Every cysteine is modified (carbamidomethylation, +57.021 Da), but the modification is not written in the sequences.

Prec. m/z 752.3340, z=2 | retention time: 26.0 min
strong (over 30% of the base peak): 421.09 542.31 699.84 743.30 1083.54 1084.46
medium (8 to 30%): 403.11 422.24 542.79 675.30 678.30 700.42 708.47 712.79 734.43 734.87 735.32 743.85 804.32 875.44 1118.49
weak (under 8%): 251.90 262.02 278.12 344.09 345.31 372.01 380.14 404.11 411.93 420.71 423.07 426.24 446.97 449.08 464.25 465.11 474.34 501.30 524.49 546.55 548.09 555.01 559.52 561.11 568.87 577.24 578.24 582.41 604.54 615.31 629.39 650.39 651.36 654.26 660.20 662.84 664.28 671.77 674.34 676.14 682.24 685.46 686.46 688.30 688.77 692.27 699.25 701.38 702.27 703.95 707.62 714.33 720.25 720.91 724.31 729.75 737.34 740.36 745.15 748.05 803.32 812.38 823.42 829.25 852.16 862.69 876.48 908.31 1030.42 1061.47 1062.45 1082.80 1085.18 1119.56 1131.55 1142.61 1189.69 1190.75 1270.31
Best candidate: QGEAGGEAESDGAAVR [secure]
Molecular formula: C58H94N20O27; Monoisotopic mass: 1502.6597 Da; Error: -4.2 ppm; Share of listed intensity explained: 19%; Bonds covered: 6 of 15; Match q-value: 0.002; Protein match: GRIP domain-containing protein (AB1Y20_006120, A0AB34J3P2); Organism: Prymnesium parvum
Peak identities:
345.31: y3+
403.11: y8++
426.24: b5-NH3+
675.30: y7+
676.14: y7+ M+1
682.24: b8-H2O+
700.42: b8+
701.38: b8+ M+1
743.30: p-H2O++
804.32: y8+
812.38: b9-NH3+
829.25: b9+
875.44: y9+
876.48: y9+ M+1
1061.47: y11+
1062.45: y11+ M+1
1118.49: y12+
1119.56: y12+ M+1

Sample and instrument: The sample was prepared from Prymnesium parvum. Recorded for this sample: strain: 12B1; material: lyophilized cell pellet; extract: tryptic peptides (urea/SDS lysate). Protease used: trypsin. Precursors were fragmented using CID; instrument: Orbitrap Fusion. Low-resolution MS/MS; allow 0.5 m/z on fragment masses.